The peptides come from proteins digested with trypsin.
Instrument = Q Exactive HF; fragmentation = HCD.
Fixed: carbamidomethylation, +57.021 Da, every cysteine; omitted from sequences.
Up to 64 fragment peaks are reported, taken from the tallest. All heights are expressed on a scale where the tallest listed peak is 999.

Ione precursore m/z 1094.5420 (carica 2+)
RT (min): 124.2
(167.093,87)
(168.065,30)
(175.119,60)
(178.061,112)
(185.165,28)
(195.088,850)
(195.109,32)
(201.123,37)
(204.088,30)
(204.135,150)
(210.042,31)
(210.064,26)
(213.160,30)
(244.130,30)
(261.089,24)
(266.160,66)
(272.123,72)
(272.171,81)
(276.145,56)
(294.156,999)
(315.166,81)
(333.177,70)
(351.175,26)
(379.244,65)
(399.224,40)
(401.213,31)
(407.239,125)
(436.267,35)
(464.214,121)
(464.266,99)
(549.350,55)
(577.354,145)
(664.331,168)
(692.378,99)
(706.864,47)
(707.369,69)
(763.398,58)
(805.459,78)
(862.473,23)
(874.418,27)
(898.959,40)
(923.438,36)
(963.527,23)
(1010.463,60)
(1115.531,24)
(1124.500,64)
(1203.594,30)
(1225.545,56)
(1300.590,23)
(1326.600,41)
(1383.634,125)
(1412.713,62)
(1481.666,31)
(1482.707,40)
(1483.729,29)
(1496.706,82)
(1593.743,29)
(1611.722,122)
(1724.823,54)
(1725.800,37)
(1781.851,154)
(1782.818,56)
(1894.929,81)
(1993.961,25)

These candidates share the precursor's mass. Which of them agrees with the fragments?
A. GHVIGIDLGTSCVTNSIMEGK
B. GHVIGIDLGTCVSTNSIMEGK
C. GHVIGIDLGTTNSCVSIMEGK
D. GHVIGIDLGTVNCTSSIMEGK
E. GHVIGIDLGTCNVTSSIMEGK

Candidate C, GHVIGIDLGTTNSCVSIMEGK.

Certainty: 0.99
Ion assignments:
  167.093 a2
  185.165 internal-VI-28
  195.088 b2
  201.123 internal-SI
  204.135 y2
  213.160 internal-VI
  261.089 internal-ME
  266.160 a3
  276.145 b3-18
  294.156 b3
  315.166 y3-18
  333.177 y3
  379.244 a4
  399.224 internal-IGID
  407.239 b4
  436.267 a5
  464.214 y4
  464.266 b5
  549.350 a6
  577.354 b6
  664.331 y6
  692.378 b7
  763.398 y7
  805.459 b8
  862.473 b9
  923.438 y8
  963.527 b10
  1010.463 y9
  1124.500 y10
  1225.545 y11
  1326.600 y12
  1383.634 y13
  1496.706 y14
  1593.743 b16-18
  1611.722 y15
  1724.823 y16
  1781.851 y17
  1894.929 y18
  1993.961 y19